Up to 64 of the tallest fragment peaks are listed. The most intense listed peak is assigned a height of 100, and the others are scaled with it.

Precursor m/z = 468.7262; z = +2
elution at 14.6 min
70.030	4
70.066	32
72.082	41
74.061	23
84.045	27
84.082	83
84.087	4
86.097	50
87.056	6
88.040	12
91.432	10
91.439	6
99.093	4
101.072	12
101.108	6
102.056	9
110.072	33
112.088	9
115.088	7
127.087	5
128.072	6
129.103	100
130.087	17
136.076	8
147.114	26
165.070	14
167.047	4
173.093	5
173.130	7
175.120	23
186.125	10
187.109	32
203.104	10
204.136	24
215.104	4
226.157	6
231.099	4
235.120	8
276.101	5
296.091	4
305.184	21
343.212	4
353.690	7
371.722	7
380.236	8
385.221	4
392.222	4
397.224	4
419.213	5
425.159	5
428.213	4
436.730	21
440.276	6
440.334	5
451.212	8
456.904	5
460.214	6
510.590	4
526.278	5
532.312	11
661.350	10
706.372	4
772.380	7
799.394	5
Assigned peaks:
y1: 147.11
y2: 204.14
y3: 305.18
y5: 532.31
y6: 661.35
b2: 276.10
y1-H2O: 129.10
y1-NH3: 130.09
y2-H2O: 186.13
y2-NH3: 187.11
y7-NH3: 772.38
parent-CH4SO++: 436.73
parent-NH3++: 460.21
imm(T): 74.06
imm(E-H2O): 84.05
imm(K-NH3): 84.08
imm(L/I): 86.10
imm(N): 87.06
imm(Q): 101.07
imm(K): 101.11
imm(E): 102.06
Sequence: M[Oxidation]QENITGK
Assignment confidence: 99%
Mods: oxidation on M1
Formula: C37H65N11O15S
Precursor mass error: -0.4 ppm
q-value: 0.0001
Observed mass: 935.438 Da
Residues the ladder does not order: M1-Q2, N4-I5

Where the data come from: Organism: Mus musculus. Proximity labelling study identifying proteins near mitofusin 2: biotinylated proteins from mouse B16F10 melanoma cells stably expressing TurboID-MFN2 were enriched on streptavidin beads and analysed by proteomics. Cleavage enzyme: trypsin. Note that the data were acquired on Q Exactive with HCD fragmentation.